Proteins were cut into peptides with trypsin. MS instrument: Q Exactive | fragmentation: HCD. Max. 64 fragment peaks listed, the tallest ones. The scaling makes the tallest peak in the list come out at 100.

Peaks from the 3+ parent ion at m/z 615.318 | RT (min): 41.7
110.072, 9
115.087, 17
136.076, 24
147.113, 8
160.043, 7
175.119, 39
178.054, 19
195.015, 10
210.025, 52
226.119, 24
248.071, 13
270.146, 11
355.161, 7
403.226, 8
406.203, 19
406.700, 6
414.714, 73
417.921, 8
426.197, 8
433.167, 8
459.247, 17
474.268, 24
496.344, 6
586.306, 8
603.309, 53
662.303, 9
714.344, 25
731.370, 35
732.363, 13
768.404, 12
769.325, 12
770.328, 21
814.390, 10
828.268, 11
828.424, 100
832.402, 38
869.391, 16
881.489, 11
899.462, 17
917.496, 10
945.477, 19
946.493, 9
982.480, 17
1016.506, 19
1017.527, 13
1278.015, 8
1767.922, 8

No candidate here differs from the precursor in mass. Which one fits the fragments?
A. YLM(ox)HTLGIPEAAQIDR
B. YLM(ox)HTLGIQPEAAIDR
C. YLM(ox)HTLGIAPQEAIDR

Answer: C
The b and y ion matches total 7 for A, 7 for B and 11 for C.

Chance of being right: 0.99
Fragment assignments:
H immonium	110.07
Y immonium	136.08
y1	175.12
internal PQ	226.12
internal PQE	355.16
y3	403.23
y7-NH3^2	406.20
y7^2	414.71
internal APQE	426.20
y4	474.27
y5	603.31
b5	662.30
y6-NH3	714.34
y6	731.37
b7-CH4SO	768.40
b7-H2O	814.39
y7	828.42
b7	832.40
b8-CH4SO	881.49
y8	899.46
a8	917.50
b8	945.48